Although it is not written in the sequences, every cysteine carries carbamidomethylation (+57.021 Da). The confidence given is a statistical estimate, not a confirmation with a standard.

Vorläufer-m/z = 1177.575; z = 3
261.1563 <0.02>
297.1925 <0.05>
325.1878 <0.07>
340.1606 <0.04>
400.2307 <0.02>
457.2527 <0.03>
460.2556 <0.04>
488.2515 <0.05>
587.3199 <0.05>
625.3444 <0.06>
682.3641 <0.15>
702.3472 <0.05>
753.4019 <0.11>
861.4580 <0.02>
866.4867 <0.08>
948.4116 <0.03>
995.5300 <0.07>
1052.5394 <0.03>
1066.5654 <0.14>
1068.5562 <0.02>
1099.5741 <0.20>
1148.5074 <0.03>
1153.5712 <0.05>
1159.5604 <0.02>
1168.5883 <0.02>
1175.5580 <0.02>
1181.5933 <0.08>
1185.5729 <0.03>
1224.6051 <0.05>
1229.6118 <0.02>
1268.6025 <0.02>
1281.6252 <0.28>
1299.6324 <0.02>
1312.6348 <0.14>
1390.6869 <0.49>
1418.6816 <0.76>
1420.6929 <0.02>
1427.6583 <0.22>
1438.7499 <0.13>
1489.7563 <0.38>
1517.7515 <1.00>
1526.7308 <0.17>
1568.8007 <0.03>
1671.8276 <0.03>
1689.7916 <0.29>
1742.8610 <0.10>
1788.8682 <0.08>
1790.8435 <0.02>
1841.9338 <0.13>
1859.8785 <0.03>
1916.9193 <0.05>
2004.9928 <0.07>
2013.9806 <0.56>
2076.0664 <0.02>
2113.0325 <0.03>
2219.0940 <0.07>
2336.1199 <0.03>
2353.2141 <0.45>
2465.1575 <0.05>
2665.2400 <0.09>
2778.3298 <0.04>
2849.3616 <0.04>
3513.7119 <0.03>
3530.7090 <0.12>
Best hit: LGGPPGRPEYEAGHVPGAVYVDMDAELAGPAGPAGR
Conf.: confident, 99%
Alternative assignments: none
Mods: none
Calculated mass: 3529.7049 Da
Organism: Streptomyces rimosus
Fragment annotation: a4 297.19, b4 325.19, y4 400.23, y5 457.25, int. PGAVY 488.25, int. PGAVYV 587.32, y7 625.34, y8 682.36, y9 753.40, b9 861.46, y10 866.49, y11 995.53, b21²⁺ 1052.54, y12 1066.57, b11 1153.57, y13 1181.59, b12 1224.61, b25²⁺ 1268.60, b13 1281.63, y14 1312.63, a14 1390.69, b14 1418.68, y15 1427.66, a15 1489.76, b15 1517.75, y16 1526.73, b17 1671.83, y17 1689.79, b18 1742.86, y18 1788.87, b19 1841.93, y20 1916.92, b20 2004.99, y21 2013.98, y22 2113.03, b22 2219.09, b24 2465.16, b26 2665.24, b27 2778.33, b28 2849.36, parent 3530.71

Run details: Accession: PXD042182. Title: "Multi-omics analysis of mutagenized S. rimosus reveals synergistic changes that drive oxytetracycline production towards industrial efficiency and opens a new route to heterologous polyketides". This sample is of Streptomyces rimosus subsp. rimosus origin. Sample conditions: material: cells. enzyme=trypsin. Measurements were performed with Q Exactive HF as the instrument. Note that fragments of known charge are reported as if singly charged.